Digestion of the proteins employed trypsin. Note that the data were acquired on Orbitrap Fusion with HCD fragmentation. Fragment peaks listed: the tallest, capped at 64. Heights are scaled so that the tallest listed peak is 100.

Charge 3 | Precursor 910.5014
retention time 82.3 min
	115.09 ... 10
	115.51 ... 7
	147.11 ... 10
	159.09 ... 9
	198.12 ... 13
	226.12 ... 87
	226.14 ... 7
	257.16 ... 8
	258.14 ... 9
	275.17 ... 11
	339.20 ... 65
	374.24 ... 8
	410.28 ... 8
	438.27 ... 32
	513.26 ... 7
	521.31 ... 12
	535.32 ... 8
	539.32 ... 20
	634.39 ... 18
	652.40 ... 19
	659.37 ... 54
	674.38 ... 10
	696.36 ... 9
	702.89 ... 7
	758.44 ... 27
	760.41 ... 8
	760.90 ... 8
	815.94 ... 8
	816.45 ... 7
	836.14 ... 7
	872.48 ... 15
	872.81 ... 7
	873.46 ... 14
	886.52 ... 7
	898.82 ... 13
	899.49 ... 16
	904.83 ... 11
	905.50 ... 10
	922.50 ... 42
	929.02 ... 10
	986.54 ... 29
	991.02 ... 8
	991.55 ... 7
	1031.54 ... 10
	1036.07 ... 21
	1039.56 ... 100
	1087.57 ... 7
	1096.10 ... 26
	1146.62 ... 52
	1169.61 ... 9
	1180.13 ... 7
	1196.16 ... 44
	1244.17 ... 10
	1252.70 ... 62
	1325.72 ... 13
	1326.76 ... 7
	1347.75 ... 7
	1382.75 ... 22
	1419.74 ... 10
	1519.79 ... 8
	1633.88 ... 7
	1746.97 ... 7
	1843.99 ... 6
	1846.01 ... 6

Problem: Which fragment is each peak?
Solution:
1039.56	y(19)²⁺
226.12	b(2)
339.20	b(3)
1252.70	y(23)²⁺
659.37	y(6)
1146.62	y(21)²⁺
1196.16	y(22)²⁺
922.50	y(17)²⁺
438.27	b(4)
986.54	y(9)
758.44	y(7)
1096.10	y(20)²⁺
1382.75	y(13)
1036.07	b(19)²⁺
539.32	b(5)
652.40	b(6)
634.39	b(6)-H2O
872.48	b(16)²⁺
873.46	y(8)
198.12	a(2)
1325.72	y(12)
521.31	b(5)-H2O
904.83	prec-NH3³⁺
275.17	y(2)
674.38	b(12)²⁺
147.11	y(1)
929.02	b(17)²⁺
1244.17	y(23)-NH3²⁺
258.14	y(2)-NH3
696.36	int PHPNLH
815.94	b(15)²⁺
760.41	y(14)²⁺
991.02	y(18)²⁺
257.16	y(2)-H2O
374.24	y(3)
410.28	a(4)
702.89	b(13)²⁺
886.52	b(8)
1087.57	y(20)-NH3²⁺
1347.75	b(12)
1843.99	y(17)

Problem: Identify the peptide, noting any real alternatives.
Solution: PQLVTLPHPNLHGPEILDVPSTVQK
P(correct): 0.99

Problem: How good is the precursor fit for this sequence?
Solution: Error -3.2 ppm vs. calculated m/z 910.5043.

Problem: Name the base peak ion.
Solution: m/z 1039.56 corresponds to y(19)²⁺, i.e. the last 19 residues (PHPNLHGPEILDVPSTVQK), charge 2+.